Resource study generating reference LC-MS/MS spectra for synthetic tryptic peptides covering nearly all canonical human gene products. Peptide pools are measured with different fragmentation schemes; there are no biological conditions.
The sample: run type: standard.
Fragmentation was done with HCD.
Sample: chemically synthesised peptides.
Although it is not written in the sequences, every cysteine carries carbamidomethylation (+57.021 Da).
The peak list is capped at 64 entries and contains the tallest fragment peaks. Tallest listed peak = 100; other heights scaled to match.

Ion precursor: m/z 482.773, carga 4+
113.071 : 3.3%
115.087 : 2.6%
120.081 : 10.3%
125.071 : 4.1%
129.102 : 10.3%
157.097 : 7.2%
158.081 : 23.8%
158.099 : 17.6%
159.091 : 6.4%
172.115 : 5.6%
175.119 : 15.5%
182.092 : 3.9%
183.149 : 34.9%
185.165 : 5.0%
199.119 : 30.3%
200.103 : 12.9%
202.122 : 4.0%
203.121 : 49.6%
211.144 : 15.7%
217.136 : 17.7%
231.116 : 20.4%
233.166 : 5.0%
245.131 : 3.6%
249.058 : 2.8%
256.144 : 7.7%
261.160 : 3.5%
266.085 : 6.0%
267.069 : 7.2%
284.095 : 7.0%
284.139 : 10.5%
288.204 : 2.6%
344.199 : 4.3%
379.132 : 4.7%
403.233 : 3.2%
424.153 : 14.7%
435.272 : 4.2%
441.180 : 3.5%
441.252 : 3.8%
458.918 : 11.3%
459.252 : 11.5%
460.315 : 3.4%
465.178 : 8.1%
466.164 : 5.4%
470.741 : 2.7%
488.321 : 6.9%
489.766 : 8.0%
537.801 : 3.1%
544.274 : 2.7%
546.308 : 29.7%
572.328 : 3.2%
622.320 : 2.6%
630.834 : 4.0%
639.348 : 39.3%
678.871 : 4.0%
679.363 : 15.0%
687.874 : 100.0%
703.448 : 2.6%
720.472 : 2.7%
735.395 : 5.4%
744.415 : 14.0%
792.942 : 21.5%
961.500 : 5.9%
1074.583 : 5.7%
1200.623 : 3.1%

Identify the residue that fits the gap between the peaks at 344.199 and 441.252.
gap=97.053; residue=proline (P); residue mass=97.053

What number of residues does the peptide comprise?
Number of residues: 15.

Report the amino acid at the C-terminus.
Arginine, written R.

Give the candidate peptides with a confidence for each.
1. MVLPLPWLSRYHFLR - 0.99

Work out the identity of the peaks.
{"175.119": "y1", "288.204": "y2", "435.272": "y3", "572.328": "y4", "735.395": "y5", "489.766": "y7^2+", "546.308": "y8^2+", "639.348": "y9^2+", "687.874": "y10^2+", "458.918": "y10^3+", "744.415": "y11^2+", "792.942": "y12^2+", "231.116": "b2", "344.199": "b3", "441.252": "b4", "678.871": "b11^2+", "961.500": "y7-17", "1074.583": "y8-17", "630.834": "y9-17^2+", "679.363": "y10-17^2+", "203.121": "a2", "183.149": "int LP-28", "211.144": "int LP", "233.166": "int FL-28", "256.144": "int PW-28", "261.160": "int FL", "284.139": "int PW", "120.081": "F immonium", "159.091": "W immonium", "459.252": "y10^3+ 13C"}

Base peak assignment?
At m/z 687.874 the ion is y10^2+, which denotes the last 10 residues (PWLSRYHFLR), charge 2+.